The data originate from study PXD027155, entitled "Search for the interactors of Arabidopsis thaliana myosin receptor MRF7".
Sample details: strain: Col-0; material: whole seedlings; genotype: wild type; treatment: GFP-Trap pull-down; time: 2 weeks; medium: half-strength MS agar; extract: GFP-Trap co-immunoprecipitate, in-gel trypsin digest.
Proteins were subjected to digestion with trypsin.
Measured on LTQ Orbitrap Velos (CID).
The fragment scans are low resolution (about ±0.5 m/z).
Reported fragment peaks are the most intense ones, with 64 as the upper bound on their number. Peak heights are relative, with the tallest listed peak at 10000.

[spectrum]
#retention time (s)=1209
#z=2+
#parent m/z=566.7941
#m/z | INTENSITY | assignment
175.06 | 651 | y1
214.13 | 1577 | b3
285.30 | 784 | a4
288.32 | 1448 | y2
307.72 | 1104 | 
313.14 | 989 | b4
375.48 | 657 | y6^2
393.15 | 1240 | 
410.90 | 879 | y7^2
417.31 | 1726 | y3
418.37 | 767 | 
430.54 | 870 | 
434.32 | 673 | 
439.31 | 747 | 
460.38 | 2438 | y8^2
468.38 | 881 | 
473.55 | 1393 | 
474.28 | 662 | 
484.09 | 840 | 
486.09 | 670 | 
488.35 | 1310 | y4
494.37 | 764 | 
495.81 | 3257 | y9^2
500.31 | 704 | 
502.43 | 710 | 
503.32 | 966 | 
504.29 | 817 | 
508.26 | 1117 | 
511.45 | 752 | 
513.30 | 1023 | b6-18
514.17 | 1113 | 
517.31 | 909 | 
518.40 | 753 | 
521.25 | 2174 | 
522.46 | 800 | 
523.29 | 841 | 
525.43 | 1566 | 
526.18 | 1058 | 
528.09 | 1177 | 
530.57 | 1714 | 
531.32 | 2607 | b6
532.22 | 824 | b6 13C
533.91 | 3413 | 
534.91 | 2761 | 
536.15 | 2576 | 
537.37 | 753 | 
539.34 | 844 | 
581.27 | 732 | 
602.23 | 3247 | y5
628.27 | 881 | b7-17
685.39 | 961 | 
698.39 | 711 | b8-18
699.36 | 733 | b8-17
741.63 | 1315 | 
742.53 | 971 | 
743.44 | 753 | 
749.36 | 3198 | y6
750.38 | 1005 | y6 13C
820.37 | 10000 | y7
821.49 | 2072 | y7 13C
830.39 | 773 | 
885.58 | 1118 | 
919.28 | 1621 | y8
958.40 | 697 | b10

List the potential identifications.
AAAVAM(ox)NAEIR (near certain)

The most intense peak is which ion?
The signal at m/z 820.37 corresponds to y7, namely the last 7 residues (AMNAEIR), charge 1+.

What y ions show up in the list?
y1, y2, y3, y4, y5, y6, y7, y8 and y9.

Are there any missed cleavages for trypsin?
Zero.

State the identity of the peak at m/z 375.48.
Peak at m/z 375.48, assigned y6^2: the last 6 residues (MNAEIR), charge 2+.